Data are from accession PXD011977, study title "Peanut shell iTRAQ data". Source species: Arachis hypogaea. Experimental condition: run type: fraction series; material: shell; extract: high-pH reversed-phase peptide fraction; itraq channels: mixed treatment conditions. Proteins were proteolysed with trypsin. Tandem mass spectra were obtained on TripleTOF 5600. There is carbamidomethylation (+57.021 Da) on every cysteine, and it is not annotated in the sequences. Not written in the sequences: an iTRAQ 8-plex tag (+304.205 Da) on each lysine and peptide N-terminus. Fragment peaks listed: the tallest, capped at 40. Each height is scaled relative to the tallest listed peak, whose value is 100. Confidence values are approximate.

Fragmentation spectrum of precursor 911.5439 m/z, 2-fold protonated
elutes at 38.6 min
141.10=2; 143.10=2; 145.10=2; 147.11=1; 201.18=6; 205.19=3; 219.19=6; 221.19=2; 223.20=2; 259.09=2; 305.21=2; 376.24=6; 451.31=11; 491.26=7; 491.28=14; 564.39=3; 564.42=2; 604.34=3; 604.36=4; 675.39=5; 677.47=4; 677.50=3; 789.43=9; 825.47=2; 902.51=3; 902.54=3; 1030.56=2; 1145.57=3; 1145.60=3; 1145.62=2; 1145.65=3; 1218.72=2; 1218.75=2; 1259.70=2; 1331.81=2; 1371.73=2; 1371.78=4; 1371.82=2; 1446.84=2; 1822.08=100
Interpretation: ADIANLQDLLK [0.99]
Modifications: only the fixed ones
Molecular formula: C67[13C]14H140N20[15N]2O24
Theoretical neutral mass: 1821.0821 Da
Matched intensity: 72%
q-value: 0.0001
Neutral mass: 1821.073 Da
Explained peaks:
141.10=2 "n/a"; 143.10=2 "n/a"; 145.10=2 "n/a"; 147.11=1 "n/a"; 201.18=6 "n/a"; 205.19=3 "n/a"; 219.19=6 "n/a"; 221.19=2 "n/a"; 223.20=2 "n/a"; 259.09=2 "n/a"; 305.21=2 "tag ion"; 376.24=6 "b(1)"; 451.31=11 "y(1)"; 491.26=7 "n/a"; 491.28=14 "b(2)"; 564.39=3 "y(2)"; 564.42=2 "n/a"; 604.34=3 "n/a"; 604.36=4 "b(3)"; 675.39=5 "b(4)"; 677.47=4 "n/a"; 677.50=3 "y(3)"; 789.43=9 "b(5)"; 825.47=2 "n/a"; 902.51=3 "n/a"; 902.54=3 "b(6)"; 1030.56=2 "n/a"; 1145.57=3 "n/a"; 1145.60=3 "b(8)"; 1145.62=2 "n/a"; 1145.65=3 "n/a"; 1218.72=2 "n/a"; 1218.75=2 "y(8)"; 1259.70=2 "n/a"; 1331.81=2 "y(9)"; 1371.73=2 "n/a"; 1371.78=4 "b(10)"; 1371.82=2 "n/a"; 1446.84=2 "y(10)"; 1822.08=100 "prec"